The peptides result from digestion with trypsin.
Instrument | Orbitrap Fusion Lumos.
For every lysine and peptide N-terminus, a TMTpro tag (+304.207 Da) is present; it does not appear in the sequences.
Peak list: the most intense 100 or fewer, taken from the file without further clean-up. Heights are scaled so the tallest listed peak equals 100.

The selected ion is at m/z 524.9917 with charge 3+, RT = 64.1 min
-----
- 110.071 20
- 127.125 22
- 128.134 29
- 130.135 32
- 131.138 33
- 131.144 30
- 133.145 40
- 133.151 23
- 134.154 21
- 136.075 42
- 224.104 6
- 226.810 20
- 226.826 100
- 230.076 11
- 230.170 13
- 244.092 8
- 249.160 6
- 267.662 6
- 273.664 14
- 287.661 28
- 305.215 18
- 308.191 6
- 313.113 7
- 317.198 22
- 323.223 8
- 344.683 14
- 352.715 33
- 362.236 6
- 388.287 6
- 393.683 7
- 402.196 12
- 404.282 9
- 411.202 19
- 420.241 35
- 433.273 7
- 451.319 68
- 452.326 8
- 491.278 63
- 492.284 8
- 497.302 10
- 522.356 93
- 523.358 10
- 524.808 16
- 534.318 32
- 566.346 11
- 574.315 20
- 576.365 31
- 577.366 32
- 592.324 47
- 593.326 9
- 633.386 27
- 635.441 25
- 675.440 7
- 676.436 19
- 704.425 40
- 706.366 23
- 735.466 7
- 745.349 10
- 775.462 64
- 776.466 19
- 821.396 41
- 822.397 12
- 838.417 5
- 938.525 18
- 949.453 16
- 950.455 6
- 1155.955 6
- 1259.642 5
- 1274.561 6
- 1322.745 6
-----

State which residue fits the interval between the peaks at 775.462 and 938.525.
The spacing of 163.063 matches tyrosine (Y), whose residue mass is 163.063.

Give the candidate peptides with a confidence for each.
QTVAAYIAK
Est. probability: 0.99

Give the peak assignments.
127.125: tag reporter, 128.134: tag reporter, 130.135: tag reporter, 131.138: tag reporter, 131.144: tag reporter, 133.145: tag reporter, 133.151: tag reporter, 134.154: tag reporter, 136.075: imm Y, 305.215: whole tag, 433.273: b1, 451.319: y1, 452.326: y1 iso1, 522.356: y2, 523.358: y2 iso1, 534.318: b2, 633.386: b3, 635.441: y3, 704.425: b4, 775.462: b5, 776.466: b5 iso1, 938.525: b6

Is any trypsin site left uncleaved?
It has none.

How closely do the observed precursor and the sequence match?
The theoretical m/z is 524.9917, which gives an error of 0.0 ppm.